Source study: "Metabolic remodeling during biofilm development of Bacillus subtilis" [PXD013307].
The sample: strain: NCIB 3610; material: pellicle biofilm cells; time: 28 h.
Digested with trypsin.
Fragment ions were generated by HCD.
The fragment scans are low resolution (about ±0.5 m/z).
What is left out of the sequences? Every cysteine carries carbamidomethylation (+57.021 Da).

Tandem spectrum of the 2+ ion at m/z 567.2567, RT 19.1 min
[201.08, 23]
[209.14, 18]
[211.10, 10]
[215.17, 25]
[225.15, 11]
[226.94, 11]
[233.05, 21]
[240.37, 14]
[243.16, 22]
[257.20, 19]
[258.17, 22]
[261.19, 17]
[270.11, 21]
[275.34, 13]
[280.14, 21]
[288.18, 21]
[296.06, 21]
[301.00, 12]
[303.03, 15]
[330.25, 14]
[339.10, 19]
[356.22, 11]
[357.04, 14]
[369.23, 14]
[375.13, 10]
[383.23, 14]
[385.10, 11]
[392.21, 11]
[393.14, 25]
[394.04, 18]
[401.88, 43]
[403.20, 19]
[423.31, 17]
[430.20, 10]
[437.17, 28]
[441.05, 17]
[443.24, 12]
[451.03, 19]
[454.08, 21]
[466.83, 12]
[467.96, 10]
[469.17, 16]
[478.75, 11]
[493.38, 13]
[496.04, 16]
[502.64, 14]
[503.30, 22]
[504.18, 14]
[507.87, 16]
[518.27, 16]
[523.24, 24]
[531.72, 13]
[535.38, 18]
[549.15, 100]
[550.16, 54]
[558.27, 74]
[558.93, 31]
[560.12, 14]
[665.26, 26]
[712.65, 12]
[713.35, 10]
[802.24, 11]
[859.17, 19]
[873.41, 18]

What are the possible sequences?
  EMAHFDQQK [99%]

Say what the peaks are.
ion	m/z
a2	233.05
b2-18	243.16
y2-18	257.20
b2	261.19
y6^2	401.88
y3	403.20
b4-18	451.03
b4	469.17
y4	518.27
p-18^2	558.27
y5	665.26
y6	802.24
b7	859.17
y7	873.41

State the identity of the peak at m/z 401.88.
What appears at m/z 401.88 is y6^2, namely the last 6 residues (HFDQQK), charge 2+.

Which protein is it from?
Polyketide synthase PksJ (pksJ, P40806), residues 4947 to 4955.